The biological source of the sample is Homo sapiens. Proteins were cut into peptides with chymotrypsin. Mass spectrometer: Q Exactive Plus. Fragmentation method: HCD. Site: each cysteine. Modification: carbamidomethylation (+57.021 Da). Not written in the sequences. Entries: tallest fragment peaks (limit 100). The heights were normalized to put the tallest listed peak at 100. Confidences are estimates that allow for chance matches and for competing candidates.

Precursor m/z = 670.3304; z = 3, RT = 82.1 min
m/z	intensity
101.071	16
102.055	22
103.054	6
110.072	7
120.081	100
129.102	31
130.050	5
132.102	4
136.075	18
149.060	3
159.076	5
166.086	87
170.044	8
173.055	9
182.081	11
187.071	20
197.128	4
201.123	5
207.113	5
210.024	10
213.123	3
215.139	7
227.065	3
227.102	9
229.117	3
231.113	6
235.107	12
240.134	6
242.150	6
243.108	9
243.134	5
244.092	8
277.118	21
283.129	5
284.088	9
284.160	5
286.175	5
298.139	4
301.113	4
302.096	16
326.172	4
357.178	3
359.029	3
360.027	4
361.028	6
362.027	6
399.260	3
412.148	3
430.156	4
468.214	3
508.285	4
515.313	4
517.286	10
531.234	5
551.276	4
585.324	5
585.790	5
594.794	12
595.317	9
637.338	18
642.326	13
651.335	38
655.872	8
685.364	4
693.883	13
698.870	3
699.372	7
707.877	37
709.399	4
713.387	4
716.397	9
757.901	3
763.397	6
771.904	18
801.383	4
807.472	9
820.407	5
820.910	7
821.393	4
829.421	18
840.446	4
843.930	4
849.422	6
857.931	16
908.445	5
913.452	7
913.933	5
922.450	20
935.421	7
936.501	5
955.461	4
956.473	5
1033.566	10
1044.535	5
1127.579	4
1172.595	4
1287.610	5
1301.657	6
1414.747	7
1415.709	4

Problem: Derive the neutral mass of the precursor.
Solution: (m/z − 1.00728) × 3 = 2007.969 Da.

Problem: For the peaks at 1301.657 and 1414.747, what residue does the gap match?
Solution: The match is leucine or isoleucine (L/I): gap 113.090, residue mass 113.084.

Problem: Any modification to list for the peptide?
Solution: Nope.

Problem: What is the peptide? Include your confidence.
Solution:
- GGQKCSVIRDSLLQDGEF (0.99)

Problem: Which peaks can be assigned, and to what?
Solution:
* 101.071 = imm. Q
* 102.055 = imm. E
* 120.081 = imm. F
* 159.076 = internal GE-CO
* 166.086 = y1
* 173.055 = internal DG
* 187.071 = internal GE
* 201.123 = internal SL
* 242.150 = internal LQ
* 243.108 = b3
* 244.092 = internal QD
* 277.118 = y2-H2O
* 284.088 = internal DGE-H2O
* 301.113 = internal QDG
* 302.096 = internal DGE
* 357.178 = internal LQD
* 430.156 = internal QDGE
* 531.234 = b5
* 551.276 = b10 2+
* 585.790 = b11-H2O 2+
* 594.794 = b11 2+
* 642.326 = b12-H2O 2+
* 651.335 = b12 2+
* 698.870 = b13-H2O 2+
* 707.877 = b13 2+
* 763.397 = b14-NH3 2+
* 771.904 = b14 2+
* 820.407 = b15-H2O 2+
* 820.910 = b15-NH3 2+
* 829.421 = b15 2+
* 849.422 = b16-NH3 2+
* 857.931 = b16 2+
* 913.452 = b17-H2O 2+
* 913.933 = b17-NH3 2+
* 922.450 = b17 2+
* 1301.657 = b12
* 1414.747 = b13